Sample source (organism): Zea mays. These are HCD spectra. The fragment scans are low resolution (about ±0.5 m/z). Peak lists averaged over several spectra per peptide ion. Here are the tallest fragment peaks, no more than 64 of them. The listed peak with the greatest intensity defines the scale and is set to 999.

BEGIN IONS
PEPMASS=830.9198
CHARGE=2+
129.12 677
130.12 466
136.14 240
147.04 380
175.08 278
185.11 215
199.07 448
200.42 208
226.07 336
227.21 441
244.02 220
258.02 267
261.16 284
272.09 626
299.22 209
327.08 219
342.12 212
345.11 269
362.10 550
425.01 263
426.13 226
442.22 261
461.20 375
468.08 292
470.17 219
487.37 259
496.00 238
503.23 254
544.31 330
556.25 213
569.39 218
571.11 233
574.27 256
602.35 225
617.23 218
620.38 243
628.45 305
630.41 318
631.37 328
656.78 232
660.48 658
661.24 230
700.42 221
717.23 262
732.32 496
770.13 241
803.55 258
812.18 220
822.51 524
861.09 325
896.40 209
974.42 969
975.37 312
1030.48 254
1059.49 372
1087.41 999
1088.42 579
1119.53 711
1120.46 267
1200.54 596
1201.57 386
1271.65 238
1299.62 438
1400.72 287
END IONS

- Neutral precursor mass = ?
  In daltons, 1659.825, from (m/z − 1.00728) × 2.

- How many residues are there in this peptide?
  Residue count: 14.

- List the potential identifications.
    RGQC[+57.0215]DDELIIVTNK: firm

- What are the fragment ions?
  a1 or y1-H2O: 129.12
y1: 147.04
y2-NH3: 244.02
y2: 261.16
b3: 342.12
y3-NH3: 345.11
y3: 362.10
y4: 461.20
b9(2+): 544.31
y5-H2O: 556.25
y5: 574.27
b5: 617.23
y11(2+): 660.48
b6: 732.32
b8: 974.42
b8+i: 975.37
b9: 1087.41
b9+i: 1088.42
b10: 1200.54
b10+i: 1201.57
b11: 1299.62
b12: 1400.72

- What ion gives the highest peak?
  That peak, m/z 1087.41, is b9: the first 9 residues (RGQCDDELI), charge 1+.

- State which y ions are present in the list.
  y1, y2, y3, y4, y5 and y11.

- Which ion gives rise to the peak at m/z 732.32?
  The signal at m/z 732.32 is annotated b6: the first 6 residues (RGQCDD), charge 1+.